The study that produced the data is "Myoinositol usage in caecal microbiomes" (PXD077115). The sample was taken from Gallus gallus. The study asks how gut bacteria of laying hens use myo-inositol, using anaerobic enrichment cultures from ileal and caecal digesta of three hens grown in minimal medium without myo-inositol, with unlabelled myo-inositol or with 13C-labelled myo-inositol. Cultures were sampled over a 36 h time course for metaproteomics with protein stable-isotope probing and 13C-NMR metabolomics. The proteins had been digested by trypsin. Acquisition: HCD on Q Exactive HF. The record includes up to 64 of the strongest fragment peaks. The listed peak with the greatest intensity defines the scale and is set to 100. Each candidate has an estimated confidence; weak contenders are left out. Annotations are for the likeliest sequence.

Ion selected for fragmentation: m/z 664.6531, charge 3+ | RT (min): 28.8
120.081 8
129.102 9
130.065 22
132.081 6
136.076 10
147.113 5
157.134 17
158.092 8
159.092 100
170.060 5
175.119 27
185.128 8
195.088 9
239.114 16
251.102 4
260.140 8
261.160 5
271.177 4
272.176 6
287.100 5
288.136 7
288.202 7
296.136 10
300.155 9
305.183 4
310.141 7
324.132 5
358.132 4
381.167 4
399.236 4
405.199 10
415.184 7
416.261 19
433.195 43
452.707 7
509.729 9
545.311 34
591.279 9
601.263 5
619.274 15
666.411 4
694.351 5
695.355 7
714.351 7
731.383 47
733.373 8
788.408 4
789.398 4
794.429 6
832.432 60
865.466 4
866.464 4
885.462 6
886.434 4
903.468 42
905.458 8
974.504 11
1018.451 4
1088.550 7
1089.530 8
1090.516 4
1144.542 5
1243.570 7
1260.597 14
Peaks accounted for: W immonium at 159.092; y(6) at 832.432; y(5) at 731.383; b(4) at 433.195; y(7) at 903.468; y(1) at 175.119; y(3) at 416.261; b(2) at 239.114; b(5) at 619.274; y(11) at 1260.597; y(8) at 974.504; a(4) at 405.199; b(3) at 296.136; int(GH) at 195.088; b(9)++ at 509.729; a(5) at 591.279; int(TW-CO) at 260.140; y(1)-NH3 at 158.092; b(5)++ at 310.141; y(2) at 288.202; int(TW) at 288.136; b(6)-H2O at 714.351; b(8)++ at 452.707; y(9) at 1088.550; b(4)-H2O at 415.184; b(12)-H2O at 1243.570; y(7)-H2O at 885.462; b(5)-H2O at 601.263; int(GDN) at 287.100; b(9) at 1018.451; y(2)-NH3 at 271.177; int(GHW) at 381.167; y(7)-NH3 at 886.434; y(3)-NH3 at 399.236
ID: HTGHWLGDNAATWEQLR (very high, 99%)
Chemical formula: C88H126N28O26; Monoisotopic mass: 1990.9398 Da; Matched intensity: 70%; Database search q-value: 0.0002; Source protein: alpha-glucosidase (SI, A0A8V0X7U5); Residues: 578-594; Organism: Gallus gallus; Measured neutral mass: 1990.937 Da